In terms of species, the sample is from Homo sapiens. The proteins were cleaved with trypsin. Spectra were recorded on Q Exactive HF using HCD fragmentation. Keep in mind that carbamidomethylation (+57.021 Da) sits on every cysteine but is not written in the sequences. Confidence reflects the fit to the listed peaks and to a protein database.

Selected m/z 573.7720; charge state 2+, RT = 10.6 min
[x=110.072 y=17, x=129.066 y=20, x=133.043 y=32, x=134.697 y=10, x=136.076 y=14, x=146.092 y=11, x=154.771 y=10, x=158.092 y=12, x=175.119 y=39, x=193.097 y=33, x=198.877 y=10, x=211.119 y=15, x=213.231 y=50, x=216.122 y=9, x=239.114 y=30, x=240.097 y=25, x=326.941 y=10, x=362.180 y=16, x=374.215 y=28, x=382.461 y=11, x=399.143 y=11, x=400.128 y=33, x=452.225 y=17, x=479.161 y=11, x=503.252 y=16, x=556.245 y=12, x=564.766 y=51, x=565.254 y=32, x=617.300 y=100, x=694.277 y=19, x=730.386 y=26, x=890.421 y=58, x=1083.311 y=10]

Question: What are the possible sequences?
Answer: QQCINEAQR
Match probability: 0.99

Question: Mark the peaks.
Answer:
  175.12 y1
  374.22 y3
  503.25 y4
  617.30 y5
  730.39 y6
  890.42 y7
  158.09 y1-NH3
  239.11 b2-H2O
  240.10 b2-NH3
  399.14 b3-H2O
  400.13 b3-NH3
  564.77 precursor-H2O++
  565.25 precursor-NH3++
  133.04 C(cam) immonium

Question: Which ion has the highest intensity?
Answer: m/z 617.300, ion y5, the last 5 residues (NEAQR), charge 1+.

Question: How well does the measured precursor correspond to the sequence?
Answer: The m/z calculates to 573.7697, so the error is +4.1 ppm.

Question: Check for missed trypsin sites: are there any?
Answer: Missed cleavages: none.

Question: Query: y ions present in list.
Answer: y1, y3, y4, y5, y6 and y7.